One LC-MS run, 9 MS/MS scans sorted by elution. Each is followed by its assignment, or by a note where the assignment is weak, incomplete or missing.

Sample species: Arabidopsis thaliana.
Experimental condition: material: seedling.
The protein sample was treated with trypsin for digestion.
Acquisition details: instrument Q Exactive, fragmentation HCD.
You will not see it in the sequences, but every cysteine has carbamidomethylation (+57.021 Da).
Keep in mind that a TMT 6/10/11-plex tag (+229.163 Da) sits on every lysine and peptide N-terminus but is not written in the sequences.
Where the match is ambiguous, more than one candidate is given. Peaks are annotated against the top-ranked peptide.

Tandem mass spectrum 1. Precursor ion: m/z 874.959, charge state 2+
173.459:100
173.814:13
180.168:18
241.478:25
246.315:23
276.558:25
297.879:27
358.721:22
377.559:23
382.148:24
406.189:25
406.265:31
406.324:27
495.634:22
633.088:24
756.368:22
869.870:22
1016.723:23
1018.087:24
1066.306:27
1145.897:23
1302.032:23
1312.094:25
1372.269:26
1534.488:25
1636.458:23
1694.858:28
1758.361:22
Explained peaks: no ion series assigned
Peptide candidates: unassigned

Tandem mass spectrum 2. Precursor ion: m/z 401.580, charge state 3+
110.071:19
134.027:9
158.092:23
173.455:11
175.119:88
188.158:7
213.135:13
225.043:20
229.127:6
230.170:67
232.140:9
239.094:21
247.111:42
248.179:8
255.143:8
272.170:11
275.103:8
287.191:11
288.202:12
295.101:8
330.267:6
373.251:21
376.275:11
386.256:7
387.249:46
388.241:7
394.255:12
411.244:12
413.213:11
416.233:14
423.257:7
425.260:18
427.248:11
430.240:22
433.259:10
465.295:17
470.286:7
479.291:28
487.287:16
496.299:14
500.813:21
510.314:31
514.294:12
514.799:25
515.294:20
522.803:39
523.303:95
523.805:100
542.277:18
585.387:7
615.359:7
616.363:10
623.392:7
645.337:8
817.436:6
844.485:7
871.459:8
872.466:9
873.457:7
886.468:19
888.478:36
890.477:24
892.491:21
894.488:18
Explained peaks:
175.119 y1
430.240 y4
394.255 y5++
287.191 b1
416.233 b2
387.249 b3++
479.291 b5++
158.092 y1-NH3
229.127 y2-NH3
413.213 y4-NH3
470.286 b5-H2O++
388.241 a2
230.170 cleaved tag
Peptide candidates:
- GEKPSAR: 80%

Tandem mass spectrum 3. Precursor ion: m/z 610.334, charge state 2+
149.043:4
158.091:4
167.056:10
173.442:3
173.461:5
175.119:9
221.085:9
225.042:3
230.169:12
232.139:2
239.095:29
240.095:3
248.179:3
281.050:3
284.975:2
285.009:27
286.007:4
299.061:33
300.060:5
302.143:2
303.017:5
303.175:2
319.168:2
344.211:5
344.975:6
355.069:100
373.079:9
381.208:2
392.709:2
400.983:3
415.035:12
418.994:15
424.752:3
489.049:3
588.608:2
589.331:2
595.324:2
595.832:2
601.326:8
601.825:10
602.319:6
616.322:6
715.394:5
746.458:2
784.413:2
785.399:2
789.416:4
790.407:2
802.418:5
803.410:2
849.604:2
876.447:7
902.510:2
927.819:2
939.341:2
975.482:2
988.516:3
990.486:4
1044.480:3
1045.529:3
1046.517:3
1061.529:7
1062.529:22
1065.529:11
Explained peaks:
175.119 y1
232.139 y2
319.168 y3
789.416 y9
876.447 y10
344.211 b1
616.322 b5
715.394 b6
802.418 b7
988.516 b9
1045.529 b10
158.091 y1-NH3
302.143 y3-NH3
784.413 b7-H2O
785.399 b7-NH3
601.326 prec-H2O++
601.825 prec-NH3++
230.169 cleaved tag
Peptide candidates:
- NSGGAVSVSGR: 95%
Share of listed intensity explained: 19%; Order not shown by the fragments: G3-A5

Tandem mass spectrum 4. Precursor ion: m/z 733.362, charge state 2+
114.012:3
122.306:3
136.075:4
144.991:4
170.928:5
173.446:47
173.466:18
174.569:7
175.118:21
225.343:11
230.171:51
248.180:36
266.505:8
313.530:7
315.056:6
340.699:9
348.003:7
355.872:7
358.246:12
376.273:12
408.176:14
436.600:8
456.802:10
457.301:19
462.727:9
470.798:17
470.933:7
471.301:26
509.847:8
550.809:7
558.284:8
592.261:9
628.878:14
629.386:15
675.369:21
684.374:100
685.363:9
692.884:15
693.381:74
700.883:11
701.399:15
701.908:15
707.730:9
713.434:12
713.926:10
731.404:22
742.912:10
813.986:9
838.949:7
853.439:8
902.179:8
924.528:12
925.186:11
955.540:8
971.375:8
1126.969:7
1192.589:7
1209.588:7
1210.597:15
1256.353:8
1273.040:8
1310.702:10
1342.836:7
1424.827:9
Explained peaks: no ion series assigned
Peptide candidates: unidentified

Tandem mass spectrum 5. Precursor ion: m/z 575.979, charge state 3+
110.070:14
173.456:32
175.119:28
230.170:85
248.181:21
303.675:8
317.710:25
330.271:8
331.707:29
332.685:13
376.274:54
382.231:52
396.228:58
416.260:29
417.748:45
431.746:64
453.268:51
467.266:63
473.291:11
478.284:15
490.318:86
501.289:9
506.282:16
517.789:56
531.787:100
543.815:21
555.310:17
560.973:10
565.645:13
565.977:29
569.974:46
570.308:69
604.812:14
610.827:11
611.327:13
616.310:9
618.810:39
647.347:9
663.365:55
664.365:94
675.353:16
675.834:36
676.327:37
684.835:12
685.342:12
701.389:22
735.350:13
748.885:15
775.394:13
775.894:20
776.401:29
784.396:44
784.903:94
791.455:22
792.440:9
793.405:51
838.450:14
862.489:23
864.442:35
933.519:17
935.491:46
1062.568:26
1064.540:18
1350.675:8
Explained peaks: no ion series assigned
Peptide candidates: unassigned

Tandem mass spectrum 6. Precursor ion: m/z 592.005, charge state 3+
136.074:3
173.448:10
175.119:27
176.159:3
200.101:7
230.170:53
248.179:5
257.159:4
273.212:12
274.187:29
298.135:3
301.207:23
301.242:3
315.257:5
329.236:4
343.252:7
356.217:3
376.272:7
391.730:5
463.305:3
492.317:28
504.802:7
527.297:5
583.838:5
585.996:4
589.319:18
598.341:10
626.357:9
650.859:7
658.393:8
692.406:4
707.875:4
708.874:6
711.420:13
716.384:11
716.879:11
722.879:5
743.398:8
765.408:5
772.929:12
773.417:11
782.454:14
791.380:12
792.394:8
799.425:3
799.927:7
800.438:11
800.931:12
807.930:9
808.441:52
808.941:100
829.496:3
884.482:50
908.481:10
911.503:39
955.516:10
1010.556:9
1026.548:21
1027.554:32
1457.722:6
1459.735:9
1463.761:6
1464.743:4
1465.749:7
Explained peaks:
376.272 y1
463.305 y2
492.317 y4++
650.859 y7++
716.384 y8++
343.252 b1
589.319 b3
791.380 b5
707.875 y8-NH3++
315.257 a1
585.996 prec-H2O+++
136.074 imm(Y)
230.170 cleaved tag
716.879 y8++ isotope
Peptide candidates:
- LMDSDKYSK: 85%
Share of listed intensity explained: 21%; Order not shown by the fragments: S4-D5, K6-Y7

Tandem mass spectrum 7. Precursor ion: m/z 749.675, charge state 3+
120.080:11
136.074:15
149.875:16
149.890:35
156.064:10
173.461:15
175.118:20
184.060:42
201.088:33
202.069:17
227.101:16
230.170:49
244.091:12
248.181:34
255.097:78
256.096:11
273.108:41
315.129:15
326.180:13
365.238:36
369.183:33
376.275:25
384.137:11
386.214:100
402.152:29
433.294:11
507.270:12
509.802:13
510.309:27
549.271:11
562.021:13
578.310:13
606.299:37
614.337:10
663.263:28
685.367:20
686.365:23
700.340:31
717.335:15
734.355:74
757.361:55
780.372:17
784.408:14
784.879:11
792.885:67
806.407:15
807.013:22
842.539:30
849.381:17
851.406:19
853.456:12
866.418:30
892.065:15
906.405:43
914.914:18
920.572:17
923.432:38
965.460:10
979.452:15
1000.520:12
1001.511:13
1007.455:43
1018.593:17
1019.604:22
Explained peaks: no ion series assigned
Peptide candidates: none found

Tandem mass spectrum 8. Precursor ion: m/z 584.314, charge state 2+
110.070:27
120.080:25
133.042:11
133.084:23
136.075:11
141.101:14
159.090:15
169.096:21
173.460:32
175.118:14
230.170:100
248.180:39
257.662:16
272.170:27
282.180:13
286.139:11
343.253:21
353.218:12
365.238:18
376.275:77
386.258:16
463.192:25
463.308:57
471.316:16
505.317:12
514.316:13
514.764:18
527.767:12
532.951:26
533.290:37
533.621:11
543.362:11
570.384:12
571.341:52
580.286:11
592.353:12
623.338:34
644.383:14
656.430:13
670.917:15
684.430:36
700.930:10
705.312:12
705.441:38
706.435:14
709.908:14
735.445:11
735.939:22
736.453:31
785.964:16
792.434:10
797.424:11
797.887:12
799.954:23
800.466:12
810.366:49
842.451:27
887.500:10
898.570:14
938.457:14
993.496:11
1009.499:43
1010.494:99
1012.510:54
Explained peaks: no ion series assigned
Peptide candidates: no peptide assigned

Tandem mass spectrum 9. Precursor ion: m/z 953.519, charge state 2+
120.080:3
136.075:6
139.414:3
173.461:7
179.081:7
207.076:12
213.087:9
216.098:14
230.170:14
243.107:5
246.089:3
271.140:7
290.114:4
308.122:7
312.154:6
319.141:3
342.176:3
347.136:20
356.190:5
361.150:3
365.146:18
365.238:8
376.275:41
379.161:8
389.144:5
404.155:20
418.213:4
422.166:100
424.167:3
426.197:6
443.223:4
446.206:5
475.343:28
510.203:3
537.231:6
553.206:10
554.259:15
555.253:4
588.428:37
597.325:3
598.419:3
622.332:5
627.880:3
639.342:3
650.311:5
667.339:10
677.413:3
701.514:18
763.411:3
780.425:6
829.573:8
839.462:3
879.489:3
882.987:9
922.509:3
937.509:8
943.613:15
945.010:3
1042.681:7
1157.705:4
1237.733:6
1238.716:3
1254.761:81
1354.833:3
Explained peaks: no ion series assigned
Peptide candidates: not identified